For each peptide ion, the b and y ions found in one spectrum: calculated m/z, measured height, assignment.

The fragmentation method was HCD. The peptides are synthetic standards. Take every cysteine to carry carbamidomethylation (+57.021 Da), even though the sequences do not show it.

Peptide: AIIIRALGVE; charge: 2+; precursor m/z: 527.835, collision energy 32
[907.6088]=200 b9
[870.5407]=1000 y8
[808.5403]=340 b8
[757.4567]=460 y7
[751.5189]=190 b7
[644.3726]=170 y6
[638.4348]=50 b6
[567.3977]=80 b5
[435.7740]=20 y8(2+)
[304.1503]=30 y3
[298.2125]=90 b3
[247.1288]=90 y2
[185.1284]=390 b2
[148.0604]=610 y1

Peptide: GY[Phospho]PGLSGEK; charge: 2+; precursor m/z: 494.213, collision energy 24
[687.3672]=1000 y7
[590.3144]=40 y6
[568.2167]=20 b5
[533.2930]=10 y5
[465.7021]=30 y8(2+)
[420.2089]=40 y4
[344.1872]=360 y7(2+)
[333.1768]=10 y3
[301.0584]=620 b2
[147.1128]=10 y1

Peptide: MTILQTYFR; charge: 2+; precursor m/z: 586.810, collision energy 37
[1041.5728]=240 y8
[940.5251]=530 y7
[827.4410]=1000 y6
[714.3569]=770 y5
[586.2984]=460 y4
[485.2507]=130 y3
[346.1795]=70 b3
[322.1874]=100 y2
[233.0954]=360 b2
[175.1190]=250 y1

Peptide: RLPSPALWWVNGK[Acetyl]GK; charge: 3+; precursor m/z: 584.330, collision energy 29
[1129.6152]=20 y9
[1107.6099]=110 b9
[1016.5312]=250 y8
[921.5305]=690 b8
[830.4519]=640 y7
[735.4512]=1000 b7
[644.3726]=730 y6
[622.3671]=560 b6
[554.3085]=80 b9(2+)
[545.3042]=550 y5
[508.7693]=90 y8(2+)
[461.2689]=210 b8(2+)
[454.2773]=70 b4
[431.2613]=190 y4
[415.7296]=60 y7(2+)
[374.2398]=60 y3
[368.2292]=40 b7(2+)
[322.6899]=10 y6(2+)
[311.6872]=40 b6(2+)
[276.1686]=60 b5(2+)
[270.1924]=10 b2
[204.1343]=60 y2
[147.1128]=40 y1

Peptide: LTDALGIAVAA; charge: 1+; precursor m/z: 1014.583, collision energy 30
[854.4982]=100 b9
[755.4298]=440 b8
[684.3926]=440 b7
[571.3086]=1000 b6
[514.2871]=260 b5
[401.2031]=580 b4
[330.1660]=180 b3
[260.1605]=50 y3
[215.1390]=90 b2
[161.0921]=50 y2

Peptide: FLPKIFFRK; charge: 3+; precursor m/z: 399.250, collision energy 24
[838.5298]=20 y6
[710.4348]=110 y5
[597.3508]=60 y4
[524.8369]=70 y8(2+)
[468.2949]=1000 y7(2+)
[450.2823]=20 y3
[419.7685]=40 y6(2+)
[261.1598]=70 b2

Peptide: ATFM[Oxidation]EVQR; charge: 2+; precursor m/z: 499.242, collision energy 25
[926.4400]=10 y7
[825.3923]=300 y6
[695.3069]=20 b6
[678.3239]=330 y5
[596.2385]=20 b5
[531.2885]=310 y4
[463.7237]=210 y7(2+)
[413.1998]=1000 y6(2+)
[402.2459]=120 y3
[339.6656]=60 y5(2+)
[320.1605]=30 b3
[303.1775]=130 y2
[175.1190]=120 y1
[173.0921]=200 b2

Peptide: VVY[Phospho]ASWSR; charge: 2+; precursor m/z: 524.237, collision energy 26
[948.3975]=110 y7
[849.3291]=1000 y6
[606.2994]=190 y5
[600.2429]=10 b5
[535.2623]=110 y4
[513.2109]=40 b4
[474.7024]=420 y7(2+)
[448.2303]=50 y3
[442.1738]=120 b3
[262.1510]=40 y2
[199.1441]=240 b2
[175.1190]=20 y1

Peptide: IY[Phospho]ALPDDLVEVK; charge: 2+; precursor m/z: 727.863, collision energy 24
[1341.6338]=50 y11
[1308.6123]=20 b11
[1209.5439]=30 b10
[1098.6041]=210 y10
[1080.5013]=20 b9
[1027.5670]=100 y9
[981.4329]=20 b8
[914.4829]=1000 y8
[817.4302]=20 y7
[702.4033]=30 y6
[587.3763]=30 y5
[541.2422]=550 b4
[428.1581]=420 b3
[375.2238]=50 y3
[357.1210]=230 b2
[246.1812]=40 y2
[147.1128]=30 y1

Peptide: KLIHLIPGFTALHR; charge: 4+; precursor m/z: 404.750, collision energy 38
[872.5717]=33 b8
[801.4366]=648 y7
[744.4152]=209 y6
[718.4974]=154 b6
[605.4133]=275 b5
[597.3467]=516 y5
[496.2990]=604 y4
[492.3293]=505 b4
[449.7483]=55 y8(2+)
[425.2619]=516 y3
[355.2704]=110 b3
[312.1779]=407 y2
[303.2103]=44 b5(2+)
[300.1680]=55 y8(3+)
[299.1770]=33 y5(2+)
[248.6532]=44 y4(2+)
[246.6683]=33 b4(2+)
[242.1863]=44 b2
[213.1346]=33 y3(2+)
[175.1190]=1000 y1
[156.5926]=99 y2(2+)

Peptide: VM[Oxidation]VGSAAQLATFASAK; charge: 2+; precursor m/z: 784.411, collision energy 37
[1321.7111]=110 y14
[1222.6426]=150 y13
[1165.6212]=50 y12
[1078.5891]=80 y11
[1007.5520]=150 y10
[936.5149]=100 y9
[808.4564]=180 y8
[695.3723]=260 y7
[624.3351]=280 y6
[523.2875]=220 y5
[403.2010]=30 b4
[376.2191]=190 y4
[346.1795]=100 b3
[305.1819]=200 y3
[247.1111]=1000 b2
[218.1499]=80 y2
[147.1128]=110 y1

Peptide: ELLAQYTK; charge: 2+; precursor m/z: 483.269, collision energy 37
[723.4036]=410 y6
[610.3195]=1000 y5
[539.2824]=250 y4
[411.2238]=870 y3
[362.2054]=10 y6(2+)
[356.2180]=20 b3
[248.1605]=710 y2
[243.1339]=350 b2
[147.1128]=420 y1

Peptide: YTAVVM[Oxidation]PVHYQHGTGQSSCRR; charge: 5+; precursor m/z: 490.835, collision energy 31
[958.9338]=40 y16(2+)
[885.4161]=540 y15(2+)
[836.8897]=100 y14(2+)
[787.3555]=390 y13(2+)
[750.3586]=30 b13(2+)
[718.8260]=350 y12(2+)
[705.6705]=30 y18(3+)
[681.3276]=40 b6
[672.6478]=150 y17(3+)
[665.3148]=20 y5
[639.6249]=330 y16(3+)
[637.2944]=190 y11(2+)
[590.6132]=1000 y15(3+)
[573.2651]=180 y10(2+)
[558.2622]=170 y14(3+)
[534.2922]=20 b5
[525.2394]=560 y13(3+)
[507.7575]=20 b9(2+)
[504.7356]=210 y9(2+)
[491.2507]=470 y3
[479.5531]=20 y12(3+)
[476.2249]=40 y8(2+)
[435.2238]=30 b4
[425.7010]=20 y7(2+)
[382.5125]=30 y10(3+)
[336.1554]=20 b3
[265.1183]=140 b2
[246.1290]=10 y3(2+)
[175.1190]=100 y1

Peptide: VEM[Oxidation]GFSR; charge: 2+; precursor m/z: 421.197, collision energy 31
[742.3188]=299 y6
[613.2762]=557 y5
[466.2408]=1000 y4
[409.2194]=113 y3
[376.1537]=21 b3
[307.1418]=52 y5(2+)
[262.1510]=217 y2
[229.1183]=299 b2
[175.1190]=134 y1